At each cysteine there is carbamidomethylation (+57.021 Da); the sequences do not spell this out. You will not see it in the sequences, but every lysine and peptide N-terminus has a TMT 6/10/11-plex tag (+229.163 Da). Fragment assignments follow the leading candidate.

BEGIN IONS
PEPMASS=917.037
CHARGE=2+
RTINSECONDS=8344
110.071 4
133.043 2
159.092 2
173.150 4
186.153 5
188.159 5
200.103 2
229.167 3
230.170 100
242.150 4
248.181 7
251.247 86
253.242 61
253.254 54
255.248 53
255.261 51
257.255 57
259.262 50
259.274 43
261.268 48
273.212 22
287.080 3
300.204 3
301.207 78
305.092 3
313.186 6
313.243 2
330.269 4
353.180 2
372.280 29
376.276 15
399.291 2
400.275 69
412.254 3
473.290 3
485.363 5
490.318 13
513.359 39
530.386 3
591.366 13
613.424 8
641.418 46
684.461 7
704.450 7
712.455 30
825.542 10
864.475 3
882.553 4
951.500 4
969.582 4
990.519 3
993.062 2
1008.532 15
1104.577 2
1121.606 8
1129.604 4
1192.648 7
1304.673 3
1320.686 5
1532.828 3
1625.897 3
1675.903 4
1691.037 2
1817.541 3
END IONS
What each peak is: 133.04 [C(cam) immonium] | 230.17 [cleaved tag] | 242.15 [int ALG] | 273.21 [a1+] | 287.08 [int GSC-H2O] | 301.21 [b1+] | 305.09 [int GSC] | 313.19 [int IQA] | 372.28 [a2+] | 376.28 [y1+] | 400.28 [b2+] | 412.25 [int VIQA] | 473.29 [y2-NH3+] | 485.36 [a3+] | 490.32 [y2+] | 513.36 [b3+] | 591.37 [y3+] | 613.42 [a4+] | 641.42 [b4+] | 684.46 [a5+] | 704.45 [y4+] | 712.46 [b5+] | 825.54 [b6+] | 864.48 [y5+] | 882.55 [b7+] | 951.50 [y6+] | 969.58 [b8+] | 990.52 [y7-H2O+] | 1008.53 [y7+] | 1104.58 [y8-NH3+] | 1121.61 [y8+] | 1192.65 [y9+]
Ranking:
  AVIQALGSCLTNK	0.99
Theoretical neutral mass: 1832.0595 Da
Explained intensity: 49%
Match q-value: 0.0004
Protein's organism: Mytilus galloprovincialis
Residues the ladder does not order: none

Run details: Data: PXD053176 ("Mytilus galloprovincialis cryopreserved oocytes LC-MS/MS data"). The sample is from Mytilus galloprovincialis. Recorded for this sample: material: oocytes; multiplexed conditions: seawater control, DMSO 1.5 M, ethylene glycol 1.5 M, each cryoprotectant with flash freezing or monitored slow freezing; fraction: 8. Protein digestion was performed with trypsin. The instrument in this experiment was LTQ Orbitrap Elite.